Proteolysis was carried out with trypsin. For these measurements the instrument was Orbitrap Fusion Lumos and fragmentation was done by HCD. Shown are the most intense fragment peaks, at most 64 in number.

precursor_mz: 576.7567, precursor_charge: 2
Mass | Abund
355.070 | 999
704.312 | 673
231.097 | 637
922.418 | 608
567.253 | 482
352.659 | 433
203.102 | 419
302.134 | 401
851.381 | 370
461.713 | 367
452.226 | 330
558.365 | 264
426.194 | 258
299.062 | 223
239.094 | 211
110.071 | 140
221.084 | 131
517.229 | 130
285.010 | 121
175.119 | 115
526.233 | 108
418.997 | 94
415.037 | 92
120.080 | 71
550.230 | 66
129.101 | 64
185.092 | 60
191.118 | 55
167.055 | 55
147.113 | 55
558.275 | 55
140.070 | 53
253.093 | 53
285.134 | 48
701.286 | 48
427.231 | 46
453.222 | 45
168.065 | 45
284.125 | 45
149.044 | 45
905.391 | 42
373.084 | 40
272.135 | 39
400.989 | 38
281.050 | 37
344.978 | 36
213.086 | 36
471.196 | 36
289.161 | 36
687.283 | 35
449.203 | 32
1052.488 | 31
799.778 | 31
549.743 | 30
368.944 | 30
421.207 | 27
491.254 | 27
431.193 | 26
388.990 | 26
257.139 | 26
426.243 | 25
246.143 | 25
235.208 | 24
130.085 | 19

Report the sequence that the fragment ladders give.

Taking the precursor at m/z 576.7567 with its charge of 2+, we get a neutral mass of 1151.499 Da.

y ladder, read from the C-terminal end, beginning with water plus a proton (19.018):
y1 175.119: +156.101 = R
y2 289.161: +114.042 = N
y3 452.226: +163.065 = Y
y4 567.253: +115.027 = D
y5 704.312: +137.059 = H
y6 851.381: +147.069 = F
y7 922.418: +71.037 = A
What is left from the last y ion to MH+: 230.09 = a gap consistent with E + T

b ions, from the N-terminus, starting at a proton (1.007):
b2 231.097: +230.090 = a gap consistent with E + T, or M + V
b3 302.134: +71.037 = A
b4 449.203: +147.069 = F
b6 701.286: +252.083 = a gap consistent with D + H
Step from the final b ion to the whole peptide (MH+ - H2O): 433.21 = an unread stretch

Putting the steps together: {230.090}AFHDYNR. This is not a full sequence.

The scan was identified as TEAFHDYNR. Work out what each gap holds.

TE weighs 230.090, for the gap of 230.090.
Peptide mass: 1151.500 Da (calculated).

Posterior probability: 99%
What each peak is: 175.119 = y1+, 289.161 = y2+, 452.226 = y3+, 567.253 = y4+, 704.312 = y5+, 352.659 = y5++, 851.381 = y6+, 426.194 = y6++, 922.418 = y7+, 461.713 = y7++, 526.233 = y8++, 231.097 = b2+, 302.134 = b3+, 449.203 = b4+, 701.286 = b6+, 272.135 = y2-NH3+, 550.230 = y4-NH3+, 687.283 = y5-NH3+, 905.391 = y7-NH3+, 517.229 = y8-H2O++, 213.086 = b2-H2O+, 431.193 = b4-H2O+, 203.102 = a2+, 421.207 = a4+, 253.093 = int. HD, 257.139 = int. FH-CO, 285.134 = int. FH, 471.196 = int. AFHD, 110.071 = H immonium, 120.080 = F immonium